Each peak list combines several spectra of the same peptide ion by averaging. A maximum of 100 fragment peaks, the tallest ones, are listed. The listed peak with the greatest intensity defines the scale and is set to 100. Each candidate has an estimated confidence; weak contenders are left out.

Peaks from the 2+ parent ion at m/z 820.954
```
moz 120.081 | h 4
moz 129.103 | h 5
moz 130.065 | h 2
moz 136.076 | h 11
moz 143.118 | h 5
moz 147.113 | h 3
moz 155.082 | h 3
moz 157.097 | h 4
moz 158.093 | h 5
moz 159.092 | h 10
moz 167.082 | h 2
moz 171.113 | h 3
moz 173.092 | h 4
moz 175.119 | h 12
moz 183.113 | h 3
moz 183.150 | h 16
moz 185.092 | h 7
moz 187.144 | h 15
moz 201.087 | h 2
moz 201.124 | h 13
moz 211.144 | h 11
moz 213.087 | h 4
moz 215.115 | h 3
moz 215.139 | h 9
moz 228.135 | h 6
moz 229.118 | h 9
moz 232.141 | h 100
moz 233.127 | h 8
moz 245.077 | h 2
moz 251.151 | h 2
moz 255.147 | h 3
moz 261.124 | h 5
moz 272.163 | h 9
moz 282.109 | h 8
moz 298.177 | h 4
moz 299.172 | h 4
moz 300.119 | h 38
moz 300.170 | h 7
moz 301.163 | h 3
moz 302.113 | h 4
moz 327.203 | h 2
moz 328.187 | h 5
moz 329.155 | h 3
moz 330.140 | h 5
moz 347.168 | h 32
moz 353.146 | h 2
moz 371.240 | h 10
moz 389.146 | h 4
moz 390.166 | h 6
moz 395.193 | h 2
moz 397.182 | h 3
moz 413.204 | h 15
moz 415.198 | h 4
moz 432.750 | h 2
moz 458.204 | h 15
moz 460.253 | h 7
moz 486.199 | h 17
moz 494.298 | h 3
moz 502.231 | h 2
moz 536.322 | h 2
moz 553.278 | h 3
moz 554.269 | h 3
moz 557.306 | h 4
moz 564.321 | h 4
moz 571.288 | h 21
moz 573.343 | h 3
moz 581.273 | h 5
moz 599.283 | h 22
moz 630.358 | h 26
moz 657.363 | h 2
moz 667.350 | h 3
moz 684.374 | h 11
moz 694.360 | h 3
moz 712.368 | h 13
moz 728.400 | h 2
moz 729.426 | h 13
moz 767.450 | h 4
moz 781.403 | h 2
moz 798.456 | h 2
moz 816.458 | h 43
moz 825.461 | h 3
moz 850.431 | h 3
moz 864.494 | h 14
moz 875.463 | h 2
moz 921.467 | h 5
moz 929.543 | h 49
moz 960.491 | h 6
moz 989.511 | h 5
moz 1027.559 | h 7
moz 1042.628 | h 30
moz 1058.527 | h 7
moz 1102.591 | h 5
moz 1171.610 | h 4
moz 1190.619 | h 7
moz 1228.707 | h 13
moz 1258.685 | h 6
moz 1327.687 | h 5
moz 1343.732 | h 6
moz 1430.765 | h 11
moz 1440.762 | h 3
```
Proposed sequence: LPSDWLLSVGLIN[+0.9840]GR
Probability correct: 99%
Could also be: n/a
PTMs: deamidation on N13 | Molecular formula: C75H121N19O22 | Calculated monoisotopic mass: 1639.8934 Da | Share of listed intensity explained: 70%
Fragment assignments:
internal VG-CO: 129.103
internal GL-CO: 143.118
internal VG: 157.097
y1-NH3: 158.093
imm W: 159.092
internal PS-H2O: 167.082
internal GL: 171.113
y1: 175.119
internal LS-H2O: 183.113
a2: 183.150
internal PS: 185.092
internal LS: 201.124
b2: 211.144
y2-NH3: 215.115
internal IN[+0.9840]: 229.118
y2: 232.141
internal PSD-H2O: 282.109
b3: 298.177
internal PSD: 300.119
internal WL: 300.170
internal DW: 302.113
y3-H2O: 329.155
y3-NH3: 330.140
y3: 347.168
internal SDW: 389.146
b4-H2O: 395.193
b4: 413.204
internal DWL: 415.198
y4: 460.253
internal PSDW: 486.199
internal SDWL: 502.231
a5: 571.288
b5-H2O: 581.273
b5: 599.283
y6: 630.358
a6: 684.374
b6-H2O: 694.360
b6: 712.368
y7: 729.426
y8-H2O: 798.456
y8: 816.458
y9: 929.543
y10: 1042.628
y11: 1228.707
y12: 1343.732
y13: 1430.765

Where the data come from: The sample was obtained from Escherichia coli. Peptides were fragmented with HCD.